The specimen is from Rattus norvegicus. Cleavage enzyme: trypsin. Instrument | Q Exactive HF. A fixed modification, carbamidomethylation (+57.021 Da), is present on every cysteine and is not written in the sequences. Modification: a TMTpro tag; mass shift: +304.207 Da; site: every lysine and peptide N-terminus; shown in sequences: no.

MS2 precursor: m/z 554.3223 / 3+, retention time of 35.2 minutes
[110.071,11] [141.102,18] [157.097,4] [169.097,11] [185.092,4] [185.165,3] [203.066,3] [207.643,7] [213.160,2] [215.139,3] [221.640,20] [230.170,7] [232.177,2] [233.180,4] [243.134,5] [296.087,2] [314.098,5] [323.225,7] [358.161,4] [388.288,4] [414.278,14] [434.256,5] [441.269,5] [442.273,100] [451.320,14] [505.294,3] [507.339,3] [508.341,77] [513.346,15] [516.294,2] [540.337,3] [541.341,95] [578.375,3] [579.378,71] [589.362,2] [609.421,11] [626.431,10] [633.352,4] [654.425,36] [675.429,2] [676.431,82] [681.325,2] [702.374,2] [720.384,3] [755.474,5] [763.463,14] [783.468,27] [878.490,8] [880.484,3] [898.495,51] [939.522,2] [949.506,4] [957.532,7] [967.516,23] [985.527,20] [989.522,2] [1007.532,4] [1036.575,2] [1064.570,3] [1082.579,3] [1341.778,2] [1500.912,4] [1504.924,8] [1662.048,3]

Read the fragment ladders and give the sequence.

The uncharged mass of the precursor at m/z 554.3223 (3+) is 1659.945 Da.

Start at 19.018 (water plus a proton) and follow the y series from the C-terminus:
y1 451.320: +432.302 = K(+304.21)
y2 508.341: +57.021 = G
y3 579.378: +71.037 = A
y4 676.431: +97.053 = P
y5 763.463: +87.032 = S
y6 878.490: +115.027 = D
y7 1007.532: +129.042 = E
Going from the last y ion to the whole peptide (MH+): 653.42 = a gap (residues unknown)

b series, N-terminal end first, starting from the mass of a proton (1.007):
b1 442.273: +441.266 = H with the terminal +304.21
b2 541.341: +99.068 = V
b3 654.425: +113.084 = L/I
b4 783.468: +129.043 = E
b5 898.495: +115.027 = D
b6 985.527: +87.032 = S
b7 1082.579: +97.052 = P
MH+ - H2O - last b ion: 560.36 = possibly K(+304.21) + Q (order not shown)

This spectrum was matched to HVLEDSPAGK, which has a computed mass of 1659.944 Da. Caveat: nothing in these steps tells L from I.

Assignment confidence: near certain, 99%
Assigned peaks: 442.27 (b1) | 541.34 (b2) | 676.43 (y4) | 508.34 (y2) | 579.38 (y3) | 898.50 (b5) | 654.43 (b3) | 783.47 (b4) | 967.52 (b6-H2O) | 221.64 (b1(2+)) | 985.53 (b6) | 141.10 (internal PA-CO) | 513.35 (a2) | 451.32 (y1) | 414.28 (a1) | 763.46 (y5) | 110.07 (Imm-H) | 169.10 (internal PA) | 626.43 (a3) | 878.49 (y6) | 957.53 (a6) | 755.47 (a4) | 243.13 (internal LE) | 157.10 (internal SP-CO) | 358.16 (internal LED) | 185.09 (internal SP) | 1007.53 (y7) | 880.48 (b5-H2O) | 1082.58 (b7) | 185.17 (internal VL-CO) | 215.14 (internal LE-CO) | 1064.57 (b7-H2O) | 203.07 (internal DS) | 213.16 (internal VL) | 989.52 (y7-H2O)